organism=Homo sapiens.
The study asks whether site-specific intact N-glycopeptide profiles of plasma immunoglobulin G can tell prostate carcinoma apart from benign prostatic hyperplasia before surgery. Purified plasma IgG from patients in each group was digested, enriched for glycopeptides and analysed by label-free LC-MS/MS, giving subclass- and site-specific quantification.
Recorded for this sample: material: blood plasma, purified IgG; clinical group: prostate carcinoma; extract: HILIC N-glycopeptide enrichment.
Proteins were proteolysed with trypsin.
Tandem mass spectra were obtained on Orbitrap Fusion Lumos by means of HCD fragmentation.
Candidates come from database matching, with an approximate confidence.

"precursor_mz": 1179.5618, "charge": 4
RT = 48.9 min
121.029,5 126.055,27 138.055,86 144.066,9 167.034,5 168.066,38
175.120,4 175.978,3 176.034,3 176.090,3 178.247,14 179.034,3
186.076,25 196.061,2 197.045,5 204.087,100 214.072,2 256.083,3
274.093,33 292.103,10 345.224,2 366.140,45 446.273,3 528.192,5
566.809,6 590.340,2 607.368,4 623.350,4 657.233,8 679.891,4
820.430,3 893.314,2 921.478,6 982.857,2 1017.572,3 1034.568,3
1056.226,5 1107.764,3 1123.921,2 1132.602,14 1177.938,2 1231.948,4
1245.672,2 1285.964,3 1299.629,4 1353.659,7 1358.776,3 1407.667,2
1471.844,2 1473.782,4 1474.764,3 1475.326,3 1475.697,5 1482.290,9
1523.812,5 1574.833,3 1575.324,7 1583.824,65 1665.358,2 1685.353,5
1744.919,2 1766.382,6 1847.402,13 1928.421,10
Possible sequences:
  LSLHRPALEDLLLGSEAN[+1751.6242]LTC[+57.0215]TLTGLR	90%
Mods: an N-glycan of composition HexNAc4Hex4NeuAc1 on N18 and carbamidomethylation on C21
Formula: C195H328N42O89S
Calculated mass: 4714.2152 Da
Precursor mass error: +0.6 ppm
Explained intensity: 80%
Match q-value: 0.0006
Measured neutral mass: 4714.218 Da
Residues the ladder does not order: L1-R5, P6-E9, G14-N18, C21-L23, G25-L26
Fragment ions: ox HexNAc fragment at 138.055, ox HexNAc fragment at 144.066, ox HexNAc-2H2O at 168.066, y1 at 175.120, ox HexNAc-H2O at 186.076, ox HexNAc at 204.087, ox NeuAc-H2O at 274.093, ox NeuAc at 292.103, y3 at 345.224, ox HexHexNAc at 366.140, y4 at 446.273, ox Hex2HexNAc at 528.192, b10++ at 566.809, b5-NH3 at 590.340, b5 at 607.368, b11++ at 623.350, ox HexHexNAcNeuAc at 657.233, b12++ at 679.891, y7 at 820.430, y8 at 921.478, b9 at 1017.572, y9 at 1034.568, Y1+++ at 1056.226, Y2+++ at 1123.921, b10 at 1132.602, Y3+++ at 1177.938, Y4+++ at 1231.948, b11 at 1245.672, Y5+++ at 1285.964, b12 at 1358.776, b13 at 1471.844, y14-NH3 at 1475.697, Y0++ at 1482.290, Y1++ at 1583.824, Y2++ at 1685.353, Y3++ at 1766.382, Y4++ at 1847.402